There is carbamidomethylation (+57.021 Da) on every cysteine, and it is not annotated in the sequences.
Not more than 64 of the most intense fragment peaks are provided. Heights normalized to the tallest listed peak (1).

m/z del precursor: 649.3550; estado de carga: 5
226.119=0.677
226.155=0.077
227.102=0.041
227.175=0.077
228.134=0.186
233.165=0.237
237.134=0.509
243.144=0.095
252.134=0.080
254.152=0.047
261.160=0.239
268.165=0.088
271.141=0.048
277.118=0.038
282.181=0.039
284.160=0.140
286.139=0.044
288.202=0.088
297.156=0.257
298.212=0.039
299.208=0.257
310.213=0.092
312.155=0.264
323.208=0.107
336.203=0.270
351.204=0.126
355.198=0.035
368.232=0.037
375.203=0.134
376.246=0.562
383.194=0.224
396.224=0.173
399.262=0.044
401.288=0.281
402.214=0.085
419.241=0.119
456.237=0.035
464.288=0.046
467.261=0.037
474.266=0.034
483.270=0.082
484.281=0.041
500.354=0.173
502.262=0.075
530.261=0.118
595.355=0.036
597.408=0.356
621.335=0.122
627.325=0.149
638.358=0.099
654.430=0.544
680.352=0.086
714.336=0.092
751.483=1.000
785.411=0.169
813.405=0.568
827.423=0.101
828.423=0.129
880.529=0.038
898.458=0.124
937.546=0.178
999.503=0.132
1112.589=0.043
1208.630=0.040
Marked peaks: {"y2": 288.202, "y3": 401.288, "y4": 500.354, "y5": 597.408, "y5 2+": 299.208, "y6": 654.430, "y7": 751.483, "y7 2+": 376.246, "y8": 880.529, "y9": 937.546, "internal PGP": 252.134, "internal GPV": 254.152, "internal PQA": 297.156, "internal PVL": 310.213, "internal PGPV": 351.204, "internal FLN": 375.203, "internal PQAV": 396.224, "internal PGPVL": 464.288, "internal PQAVA": 467.261}
Sequences that fit:
* IHVFSAWPQAVANPRVSFLNAGEPGPVLVR(+14.02) 0.40

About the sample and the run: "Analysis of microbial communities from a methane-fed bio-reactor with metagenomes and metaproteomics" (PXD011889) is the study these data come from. Conditions of this sample: organism: bioreactor microbial community (Methylocystis, Pseudoxanthomonas, Meiothermus); treatment: methane with selenate as electron acceptor. Proteins were digested with trypsin. Instrument = Q Exactive Plus; fragmentation = HCD.